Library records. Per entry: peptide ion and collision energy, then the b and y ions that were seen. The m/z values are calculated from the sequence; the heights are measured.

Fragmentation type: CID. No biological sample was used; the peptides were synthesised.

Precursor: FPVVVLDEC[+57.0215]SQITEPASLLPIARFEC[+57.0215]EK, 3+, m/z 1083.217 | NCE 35
344.197(3) [b3] 434.703(1) [y6(2+)] 436.186(3) [y3] 443.265(9) [b4] 470.221(1) [y7(2+)]
526.763(1) [y8(2+)] 542.334(8) [b5] 565.229(1) [y4] 575.290(15) [y9(2+)] 631.832(5) [y10(2+)]
655.418(7) [b6] 712.297(2) [y5] 731.890(2) [y12(2+)] 767.408(2) [y13(2+)] 770.445(7) [b7]
815.935(42) [y14(2+)] 868.398(3) [y6] 880.456(15) [y15(2+)] 899.487(5) [b8] 930.980(38) [y16(2+)]
939.435(3) [y7] 987.522(25) [y17(2+)] 1051.551(9) [y18(2+)] 1052.519(5) [y8] 1059.518(4) [b9]
1095.067(10) [y19(2+)] 1146.550(2) [b10] 1149.572(23) [y9] 1175.083(37) [y20(2+)] 1239.604(43) [y21(2+)]
1262.656(5) [y10] 1268.678(1) [b23(2+)] 1274.609(6) [b11] 1353.659(100) [y23(2+)] 1375.740(2) [y11]
1387.693(6) [b12] 1403.193(85) [y24(2+)] 1406.733(1) [b25(2+)] 1462.772(2) [y12] 1486.748(1) [b26(2+)]
1488.740(3) [b13] 1533.809(1) [y13] 1551.270(5) [b27(2+)] 1617.783(5) [b14] 1630.862(10) [y14]
1714.836(1) [b15] 1759.905(1) [y15] 1785.873(1) [b16] 1860.952(1) [y16] 1872.905(1) [b17]
1974.036(1) [y17] 1985.989(1) [b18]

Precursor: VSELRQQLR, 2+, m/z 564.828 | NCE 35
175.119(9) [y1] 187.108(1) [b2] 288.203(4) [y2] 293.171(1) [b5(2+)] 316.150(2) [b3]
350.714(1) [y5(2+)] 357.201(1) [b6(2+)] 407.256(100) [y6(2+)] 416.262(5) [y3] 421.230(1) [b7(2+)]
429.234(1) [b4] 471.778(4) [y7(2+)] 477.772(1) [b8(2+)] 515.294(3) [y8(2+)] 544.320(22) [y4]
585.336(6) [b5] 700.421(1) [y5] 713.394(2) [b6] 813.505(1) [y6] 841.453(9) [b7]
942.548(1) [y7] 954.537(20) [b8] 1029.580(1) [y8]

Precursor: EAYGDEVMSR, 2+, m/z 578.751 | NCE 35
175.119(3) [y1] 201.087(4) [b2] 262.151(35) [y2] 364.150(4) [b3] 368.668(1) [y6(2+)]
393.191(84) [y3] 397.179(1) [y7(2+)] 421.172(1) [b4] 478.711(100) [y8(2+)] 492.260(43) [y4]
514.229(2) [y9(2+)] 536.199(4) [b5] 621.302(34) [y5] 665.241(3) [b6] 736.329(22) [y6]
764.310(5) [b7] 793.351(51) [y7] 895.350(4) [b8] 956.414(23) [y8] 982.382(1) [b9]
1027.451(1) [y9]

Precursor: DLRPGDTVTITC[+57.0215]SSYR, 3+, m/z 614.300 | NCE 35
175.119(2) [y1] 193.113(1) [b3(2+)] 213.111(2) [y3(2+)] 229.118(1) [b2] 270.150(3) [b5(2+)]
327.664(2) [b6(2+)] 336.642(6) [y5(2+)] 338.182(20) [y2] 378.188(5) [b7(2+)] 385.219(5) [b3]
387.166(22) [y6(2+)] 425.214(16) [y3] 427.722(13) [b8(2+)] 443.708(15) [y7(2+)] 478.246(24) [b9(2+)]
482.272(2) [b4] 494.232(38) [y8(2+)] 512.246(38) [y4] 534.788(31) [b10(2+)] 539.294(5) [b5]
543.766(6) [y9(2+)] 585.312(100) [b11(2+)] 594.290(8) [y10(2+)] 651.803(2) [y11(2+)] 654.321(6) [b6]
665.327(29) [b12(2+)] 672.277(63) [y5] 680.314(1) [y12(2+)] 708.843(24) [b13(2+)] 728.840(10) [y13(2+)]
752.359(32) [b14(2+)] 755.368(15) [b7] 773.325(87) [y6] 806.891(2) [y14(2+)] 833.891(12) [b15(2+)]
854.437(30) [b8] 863.433(1) [y15(2+)] 886.409(14) [y7] 955.484(14) [b9] 987.456(19) [y8]
1068.568(9) [b10] 1086.525(1) [y9] 1169.616(2) [b11] 1329.647(1) [b12]